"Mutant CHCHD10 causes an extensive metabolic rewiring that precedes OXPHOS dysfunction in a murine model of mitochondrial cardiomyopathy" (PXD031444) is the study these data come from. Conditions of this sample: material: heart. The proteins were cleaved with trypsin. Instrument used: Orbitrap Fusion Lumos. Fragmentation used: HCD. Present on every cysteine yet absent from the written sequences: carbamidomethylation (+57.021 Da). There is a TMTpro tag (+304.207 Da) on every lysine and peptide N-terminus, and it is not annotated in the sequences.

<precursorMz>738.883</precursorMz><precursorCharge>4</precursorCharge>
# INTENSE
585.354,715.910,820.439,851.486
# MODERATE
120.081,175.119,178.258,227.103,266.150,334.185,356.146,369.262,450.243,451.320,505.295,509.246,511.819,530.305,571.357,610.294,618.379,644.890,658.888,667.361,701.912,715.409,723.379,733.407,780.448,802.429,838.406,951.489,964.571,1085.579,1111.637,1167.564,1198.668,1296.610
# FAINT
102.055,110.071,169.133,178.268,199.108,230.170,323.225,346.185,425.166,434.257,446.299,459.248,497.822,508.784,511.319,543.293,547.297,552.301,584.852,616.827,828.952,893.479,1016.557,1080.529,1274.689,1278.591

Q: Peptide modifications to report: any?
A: None.

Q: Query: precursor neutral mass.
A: Applying (m/z − 1.00728) × 4 yields 2951.503 Da.

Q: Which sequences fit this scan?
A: KPGMFFNPEESELDLTYGNR [firm]

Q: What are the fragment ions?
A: 102.055 (imm. E), 120.081 (imm. F), 175.119 (y1), 199.108 (PE-CO internal), 227.103 (PE internal), 346.185 (y3), 356.146 (PEE internal), 369.262 (b1^2+), 446.299 (b3^2+), 509.246 (y4), 511.819 (b4^2+), 585.354 (b5^2+), 610.294 (y5), 658.888 (b6^2+), 715.910 (b7^2+), 723.379 (y6), 820.439 (b9-NH3^2+), 828.952 (b9^2+), 838.406 (y7), 893.479 (b10^2+), 951.489 (y8), 1080.529 (y9), 1167.564 (y10), 1278.591 (y11-H2O), 1296.610 (y11)
Probably co-isolated: EAIDSPVSFLALHNQIR, charge 3, m/z 738.75; its peaks: 505.295 (b2), 530.305 (y4), 618.379 (b3), 667.361 (y5), 733.407 (b4), 780.448 (y6), 851.486 (y7), 964.571 (y8), 1016.557 (b7), 1111.637 (y9), 1198.668 (y10)